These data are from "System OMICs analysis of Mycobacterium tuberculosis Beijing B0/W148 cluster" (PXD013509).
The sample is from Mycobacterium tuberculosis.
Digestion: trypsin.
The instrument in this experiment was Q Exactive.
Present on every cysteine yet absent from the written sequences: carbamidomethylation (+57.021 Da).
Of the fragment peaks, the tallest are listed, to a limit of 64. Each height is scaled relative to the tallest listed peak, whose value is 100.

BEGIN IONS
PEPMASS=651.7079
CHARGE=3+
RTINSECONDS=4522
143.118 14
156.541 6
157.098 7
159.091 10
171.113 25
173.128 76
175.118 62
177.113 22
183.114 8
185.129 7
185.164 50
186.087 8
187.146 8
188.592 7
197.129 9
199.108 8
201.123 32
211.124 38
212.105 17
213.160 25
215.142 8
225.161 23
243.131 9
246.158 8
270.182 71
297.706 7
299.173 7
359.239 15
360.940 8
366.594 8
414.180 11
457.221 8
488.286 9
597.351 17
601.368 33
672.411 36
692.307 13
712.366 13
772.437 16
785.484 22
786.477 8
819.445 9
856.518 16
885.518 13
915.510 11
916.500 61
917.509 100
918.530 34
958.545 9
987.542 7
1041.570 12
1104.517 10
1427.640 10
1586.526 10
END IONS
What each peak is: 175.118: y1 +R, 246.158: y2 +A, 359.239: y3 +L, 488.286: y4 +E, 601.368: y5 +I, 672.411: y6 +A, 785.484: y7 +L, 856.518: y8 +A, 171.113: b2 +VA, 270.182: b3 +V, 597.351: y12-H2O 2+, 918.530: y20-H2O 2+, 143.118: a2, 186.087: internal GAG, 299.173: internal IGQ
Interpretation: VAVVTGAGSGIGQALAIELAR
Probability: 0.99
Next best: none in contention
PTMs: none; Calculated mass: 1952.1055 Da; Share of listed intensity explained: 34%; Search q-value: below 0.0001; Observed mass: 1952.102 Da; Order not shown by the fragments: V1-A2, V4-Q13